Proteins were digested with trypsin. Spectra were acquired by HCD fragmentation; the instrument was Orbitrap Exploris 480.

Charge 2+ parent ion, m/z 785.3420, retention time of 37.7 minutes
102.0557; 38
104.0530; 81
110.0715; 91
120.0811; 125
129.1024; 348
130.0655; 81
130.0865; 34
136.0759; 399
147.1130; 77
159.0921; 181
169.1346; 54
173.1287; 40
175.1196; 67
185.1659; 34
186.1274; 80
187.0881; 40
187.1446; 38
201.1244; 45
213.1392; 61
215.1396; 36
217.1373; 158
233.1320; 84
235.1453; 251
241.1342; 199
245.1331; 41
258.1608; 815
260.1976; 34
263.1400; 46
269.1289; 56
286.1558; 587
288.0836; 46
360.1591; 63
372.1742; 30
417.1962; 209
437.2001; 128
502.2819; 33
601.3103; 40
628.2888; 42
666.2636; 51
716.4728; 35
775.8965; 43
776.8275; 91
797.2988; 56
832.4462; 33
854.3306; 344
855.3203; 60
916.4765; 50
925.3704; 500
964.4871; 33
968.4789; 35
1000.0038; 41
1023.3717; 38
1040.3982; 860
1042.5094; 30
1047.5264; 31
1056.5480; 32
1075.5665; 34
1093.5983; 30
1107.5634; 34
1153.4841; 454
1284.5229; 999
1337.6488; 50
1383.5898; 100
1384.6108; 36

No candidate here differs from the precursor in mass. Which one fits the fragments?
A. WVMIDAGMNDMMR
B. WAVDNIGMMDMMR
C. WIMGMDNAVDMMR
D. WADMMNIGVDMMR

Option A: WVMIDAGMNDMMR. Series b and y, matched ions: 10 for A, 3 for B, 3 for C and 3 for D.

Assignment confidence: 0.99
Annotated peaks: 104.0530 -> Imm-M | 159.0921 -> Imm-W | 175.1196 -> y1 | 217.1373 -> int MI-CO | 245.1331 -> int MI | 258.1608 -> a2 | 286.1558 -> b2 | 360.1591 -> int MID | 417.1962 -> b3 | 437.2001 -> y3 | 776.8275 -> precursor-NH3++ | 854.3306 -> y7 | 925.3704 -> y8 | 1023.3717 -> y9-NH3 | 1040.3982 -> y9 | 1153.4841 -> y10 | 1284.5229 -> y11 | 1383.5898 -> y12